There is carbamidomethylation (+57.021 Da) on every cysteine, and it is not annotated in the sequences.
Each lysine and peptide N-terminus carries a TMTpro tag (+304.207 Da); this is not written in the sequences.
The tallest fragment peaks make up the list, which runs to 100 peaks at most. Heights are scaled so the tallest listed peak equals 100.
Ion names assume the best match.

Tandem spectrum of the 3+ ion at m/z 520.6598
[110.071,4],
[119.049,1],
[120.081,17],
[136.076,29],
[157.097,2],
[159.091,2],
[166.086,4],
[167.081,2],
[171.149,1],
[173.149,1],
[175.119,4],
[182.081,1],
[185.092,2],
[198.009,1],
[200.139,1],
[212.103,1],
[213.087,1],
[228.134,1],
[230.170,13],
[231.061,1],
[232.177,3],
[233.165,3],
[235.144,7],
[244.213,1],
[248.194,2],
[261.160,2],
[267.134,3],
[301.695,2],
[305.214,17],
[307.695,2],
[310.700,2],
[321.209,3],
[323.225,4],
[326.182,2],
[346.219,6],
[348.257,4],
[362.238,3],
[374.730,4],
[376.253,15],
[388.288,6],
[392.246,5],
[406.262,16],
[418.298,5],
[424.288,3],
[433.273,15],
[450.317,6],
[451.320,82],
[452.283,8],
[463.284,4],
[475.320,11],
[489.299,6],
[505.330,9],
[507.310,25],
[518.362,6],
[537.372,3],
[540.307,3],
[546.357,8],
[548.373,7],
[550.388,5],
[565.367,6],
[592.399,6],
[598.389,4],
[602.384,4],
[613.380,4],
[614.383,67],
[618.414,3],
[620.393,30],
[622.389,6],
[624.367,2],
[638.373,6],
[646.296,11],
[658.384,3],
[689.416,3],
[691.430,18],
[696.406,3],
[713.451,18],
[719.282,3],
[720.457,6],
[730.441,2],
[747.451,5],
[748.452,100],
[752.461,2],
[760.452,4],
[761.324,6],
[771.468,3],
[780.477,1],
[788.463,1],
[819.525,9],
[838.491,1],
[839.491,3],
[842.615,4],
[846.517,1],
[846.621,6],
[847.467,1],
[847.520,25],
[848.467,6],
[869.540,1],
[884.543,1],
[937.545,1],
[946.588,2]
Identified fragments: 136.076 -> imm Y; 305.214 -> tag ion; 307.695 -> y2++; 406.262 -> b1; 451.320 -> y1; 592.399 -> a3; 602.384 -> b3-H2O; 614.383 -> y2; 620.393 -> b3; 713.451 -> y3; 819.525 -> a5; 847.520 -> b5; 946.588 -> b6
Best candidate: TITLNVYK (75%); alternatively TTILNVYK (15%)
These differ by one swap of neighbours.
Observed mass: 1558.958 Da

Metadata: Source species: Mus musculus. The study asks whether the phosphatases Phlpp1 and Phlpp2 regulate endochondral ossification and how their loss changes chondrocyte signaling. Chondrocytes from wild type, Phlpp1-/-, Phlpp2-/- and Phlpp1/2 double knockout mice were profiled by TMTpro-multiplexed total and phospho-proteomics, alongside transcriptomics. The sample: material: chondrocytes; extract: total protein (unenriched); fraction: 04. enzyme=trypsin. What were the spectra measured on? Orbitrap Fusion Lumos.